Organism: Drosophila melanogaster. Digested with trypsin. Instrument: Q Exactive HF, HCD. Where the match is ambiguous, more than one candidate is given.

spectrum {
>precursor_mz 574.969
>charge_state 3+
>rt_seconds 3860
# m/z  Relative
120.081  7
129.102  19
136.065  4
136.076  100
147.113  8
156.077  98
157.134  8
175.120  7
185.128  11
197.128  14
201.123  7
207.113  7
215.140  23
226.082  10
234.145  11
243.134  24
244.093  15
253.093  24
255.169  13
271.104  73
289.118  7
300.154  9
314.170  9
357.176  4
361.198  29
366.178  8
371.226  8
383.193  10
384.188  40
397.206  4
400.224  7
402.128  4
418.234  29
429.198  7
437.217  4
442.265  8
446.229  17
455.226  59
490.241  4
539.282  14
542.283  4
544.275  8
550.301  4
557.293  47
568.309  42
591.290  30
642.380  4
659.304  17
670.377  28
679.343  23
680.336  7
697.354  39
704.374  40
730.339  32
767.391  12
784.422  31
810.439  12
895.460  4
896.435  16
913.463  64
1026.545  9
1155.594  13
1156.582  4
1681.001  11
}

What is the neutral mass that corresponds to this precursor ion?
The value is 1721.885 Da, the product of (m/z − 1.00728) and 3.

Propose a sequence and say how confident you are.
KLEADINELEIALDH (firm)

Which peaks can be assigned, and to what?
[(156.077, "y1+"), (157.134, "IA-CO internal"), (185.128, "IA internal"), (215.140, "LE-CO internal"), (226.082, "NE-H2O internal"), (243.134, "LE internal"), (244.093, "NE internal"), (253.093, "y2-H2O+"), (271.104, "y2+"), (300.154, "ADI internal"), (314.170, "LEA internal"), (357.176, "INE internal"), (366.178, "y3-H2O+"), (371.226, "b3+"), (384.188, "y3+"), (429.198, "LEAD internal"), (437.217, "y4-H2O+"), (442.265, "b4+"), (455.226, "y4+"), (539.282, "b5-H2O+"), (550.301, "y5-H2O+"), (557.293, "b5+"), (568.309, "y5+"), (642.380, "a6+"), (670.377, "b6+"), (679.343, "y6-H2O+"), (697.354, "y6+"), (767.391, "b7-NH3+"), (784.422, "b7+"), (810.439, "y7+"), (895.460, "b8-H2O+"), (896.435, "b8-NH3+"), (913.463, "b8+"), (1026.545, "b9+"), (1155.594, "b10+")]

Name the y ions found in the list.
y1, y2, y3, y4, y5, y6 and y7.

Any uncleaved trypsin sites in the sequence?
Cleavage was missed after K1, for a total of 1.

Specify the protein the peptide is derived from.
Myosin heavy chain, muscle (Mhc, P05661), residues 1616 to 1630 (not unique: other genes encoding it, 1).

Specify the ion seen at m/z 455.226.
m/z 455.226: y4+, the last 4 residues (ALDH), charge 1+.